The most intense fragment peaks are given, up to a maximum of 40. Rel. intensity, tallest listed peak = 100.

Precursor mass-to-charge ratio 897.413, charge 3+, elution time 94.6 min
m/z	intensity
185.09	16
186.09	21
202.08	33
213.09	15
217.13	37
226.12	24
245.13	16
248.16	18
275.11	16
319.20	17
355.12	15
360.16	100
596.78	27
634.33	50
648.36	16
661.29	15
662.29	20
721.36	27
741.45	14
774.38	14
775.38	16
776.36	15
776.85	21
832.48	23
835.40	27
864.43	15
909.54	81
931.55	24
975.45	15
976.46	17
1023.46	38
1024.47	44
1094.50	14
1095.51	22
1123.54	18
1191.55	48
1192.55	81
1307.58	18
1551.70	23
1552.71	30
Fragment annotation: 248.16: y2+, 319.20: y3+, 634.33: y6+, 721.36: y7+, 835.40: y8+, 1023.46: y10+, 1094.50: y11+, 1191.55: y12+, 213.09: b2-NH3+, 661.29: b7-H2O+, 774.38: b8-H2O+, 975.45: b10-H2O+, 226.12: internal PAG, 360.16: internal PFD, 976.46: b10-H2O+ isotope, 1024.47: y10+ isotope
Best candidate: QTGTSGFINSFPFDPAGMNSPSMATK (0.90)
Formula: C117H176N30O39S2 | Matched intensity: 44% | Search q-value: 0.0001 | Residues the ladder does not order: Q1-D14, G17-M18, P21-M23, T25-K26

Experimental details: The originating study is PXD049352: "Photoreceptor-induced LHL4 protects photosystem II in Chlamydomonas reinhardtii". The biological source of the sample is Chlamydomonas reinhardtii. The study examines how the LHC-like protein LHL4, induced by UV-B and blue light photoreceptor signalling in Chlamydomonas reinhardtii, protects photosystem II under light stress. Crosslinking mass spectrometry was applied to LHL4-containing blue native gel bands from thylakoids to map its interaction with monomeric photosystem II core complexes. Enzyme used for proteolysis: trypsin. Run on Orbitrap Exploris 480.